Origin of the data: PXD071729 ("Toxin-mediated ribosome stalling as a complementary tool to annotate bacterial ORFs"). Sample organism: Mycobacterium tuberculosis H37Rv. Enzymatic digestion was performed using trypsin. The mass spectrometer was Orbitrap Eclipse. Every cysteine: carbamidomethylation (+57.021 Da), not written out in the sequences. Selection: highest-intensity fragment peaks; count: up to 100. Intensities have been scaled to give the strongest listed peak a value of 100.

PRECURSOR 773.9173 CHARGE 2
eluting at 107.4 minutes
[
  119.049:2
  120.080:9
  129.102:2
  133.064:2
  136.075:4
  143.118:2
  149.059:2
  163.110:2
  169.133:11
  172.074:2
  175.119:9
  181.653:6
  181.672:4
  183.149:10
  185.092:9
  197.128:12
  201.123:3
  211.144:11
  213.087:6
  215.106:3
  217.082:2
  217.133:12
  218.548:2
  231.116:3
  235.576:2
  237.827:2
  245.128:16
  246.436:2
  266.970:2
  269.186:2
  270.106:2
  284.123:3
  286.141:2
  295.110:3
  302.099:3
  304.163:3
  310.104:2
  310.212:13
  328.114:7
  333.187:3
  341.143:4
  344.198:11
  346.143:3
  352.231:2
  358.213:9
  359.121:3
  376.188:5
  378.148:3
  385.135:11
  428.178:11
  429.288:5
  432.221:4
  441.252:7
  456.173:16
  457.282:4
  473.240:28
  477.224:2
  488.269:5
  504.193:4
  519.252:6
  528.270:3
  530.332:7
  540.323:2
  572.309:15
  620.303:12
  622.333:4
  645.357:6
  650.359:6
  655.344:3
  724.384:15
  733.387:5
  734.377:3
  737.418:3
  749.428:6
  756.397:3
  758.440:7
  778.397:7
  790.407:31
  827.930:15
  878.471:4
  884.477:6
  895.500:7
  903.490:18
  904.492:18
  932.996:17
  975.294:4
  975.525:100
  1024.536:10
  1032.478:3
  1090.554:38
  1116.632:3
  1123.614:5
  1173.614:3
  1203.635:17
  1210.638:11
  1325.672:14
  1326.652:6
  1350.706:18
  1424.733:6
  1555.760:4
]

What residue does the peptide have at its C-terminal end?
Arginine, symbol R.

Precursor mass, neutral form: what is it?
1545.820 Da, which is the difference m/z − 1.00728 multiplied by 2.

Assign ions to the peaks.
120.080: F immonium, 169.133: a2, 175.119: y1, 197.128: b2, 245.128: y2-NH3, 333.187: y3, 344.198: b3, 358.213: int(PFL), 376.188: int(FLD), 429.288: a4, 457.282: b4, 473.240: int(PFLD), 488.269: y9++, 572.309: b5, 650.359: y6, 724.384: y13++, 749.428: y7, 878.471: y8, 975.525: y9, 1090.554: y10, 1203.635: y11, 1350.706: y12

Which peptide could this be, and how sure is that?
VPFLDPEVFAVASR, probability 99%
Further peaks fit a co-eluting peptide: TTDADIEGLDLGNVLGITSGAER, charge 3, m/z 773.06; its peaks: 304.163: y2, 432.221: y4, 504.193: b5, 519.252: y5, 620.303: y6, 733.387: y7, 790.407: y8, 903.490: y9, 1173.614: y12